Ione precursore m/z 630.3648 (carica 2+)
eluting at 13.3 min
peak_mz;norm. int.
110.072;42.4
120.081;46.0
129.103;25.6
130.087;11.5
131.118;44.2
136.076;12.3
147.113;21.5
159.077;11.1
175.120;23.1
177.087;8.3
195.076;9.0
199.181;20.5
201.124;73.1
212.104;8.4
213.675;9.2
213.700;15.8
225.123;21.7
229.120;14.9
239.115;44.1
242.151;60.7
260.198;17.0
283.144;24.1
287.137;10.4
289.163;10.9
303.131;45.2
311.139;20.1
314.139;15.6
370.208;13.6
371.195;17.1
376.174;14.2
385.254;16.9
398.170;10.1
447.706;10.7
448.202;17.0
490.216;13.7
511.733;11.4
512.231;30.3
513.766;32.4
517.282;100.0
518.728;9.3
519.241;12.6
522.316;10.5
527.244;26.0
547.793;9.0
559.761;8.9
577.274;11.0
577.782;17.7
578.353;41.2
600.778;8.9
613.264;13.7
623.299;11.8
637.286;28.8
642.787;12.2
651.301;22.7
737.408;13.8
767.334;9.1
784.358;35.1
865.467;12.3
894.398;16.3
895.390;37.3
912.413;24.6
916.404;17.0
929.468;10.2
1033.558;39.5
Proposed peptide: LIPAQSQHPIR
Estimated probability: 0.99
Calculated monoisotopic mass: 1258.7146 Da; Matched intensity: 20%; Bonds covered: 6 of 10; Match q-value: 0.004; Protein match: Glucose-6-phosphate isomerase (gpia, A0A8M1PDD1); Species: Danio rerio; Neutral mass: 1258.715 Da; Peptide ends: one end was not made by the enzyme; Order taken from the database: P3-A4, S6-Q7, P9-I10
Labelled peaks: y1+ at 175.120, y3+ at 385.254, y4+ at 522.316, y6+ at 737.408, y7+ at 865.467, y9+ at 1033.558, y9++ at 517.282, a2+ at 199.181, imm(H) at 110.072

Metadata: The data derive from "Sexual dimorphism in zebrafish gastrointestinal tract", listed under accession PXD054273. The sample originates from Danio rerio. GI tract homogenized in 1% SDS with sonication; proteins run ~2 cm into 12% SDS-PAGE, in-gel reduction, alkylation and trypsin digestion; peptides extracted with formic acid/acetonitrile; label-free LC-MS/MS on Q Exactive HF. Conditions of this sample: material: gastrointestinal tract. The protease used was trypsin. The spectra come from Q Exactive HF, and fragmentation was by HCD.